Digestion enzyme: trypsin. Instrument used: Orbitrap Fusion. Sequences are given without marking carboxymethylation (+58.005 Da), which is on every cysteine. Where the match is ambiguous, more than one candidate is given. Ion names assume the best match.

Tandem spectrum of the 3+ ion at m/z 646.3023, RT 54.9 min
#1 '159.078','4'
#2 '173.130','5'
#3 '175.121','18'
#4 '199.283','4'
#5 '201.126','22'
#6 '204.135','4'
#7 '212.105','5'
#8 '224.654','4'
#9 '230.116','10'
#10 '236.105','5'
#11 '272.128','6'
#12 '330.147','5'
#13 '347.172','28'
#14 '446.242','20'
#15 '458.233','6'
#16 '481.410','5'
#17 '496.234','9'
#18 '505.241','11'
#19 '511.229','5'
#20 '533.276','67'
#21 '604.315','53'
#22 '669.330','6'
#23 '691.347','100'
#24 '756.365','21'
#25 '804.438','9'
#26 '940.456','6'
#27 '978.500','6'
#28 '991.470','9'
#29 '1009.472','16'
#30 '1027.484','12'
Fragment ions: 175.121 [y1 +R], 347.172 [y3 +GD], 446.242 [y4 +V], 533.276 [y5 +S], 604.315 [y6 +A], 691.347 [y7 +S], 804.438 [y8 +L], 978.500 [y10 +SS], 330.147 [y3-NH3], 159.078 [internal SA], 173.130 [internal SL-CO], 201.126 [internal SL], 212.105 [internal TQ-H2O], 230.116 [internal TQ], 272.128 [internal SPS]
Best hit: [+42.0106]-DIQM[+15.9949]TQSPSSLSASVGDR
Confidence in the match: highly likely
Calculated monoisotopic mass: 1935.8844 Da
Precursor error: +0.4 ppm
Intensity explained: 74%
Neutral mass: 1935.885 Da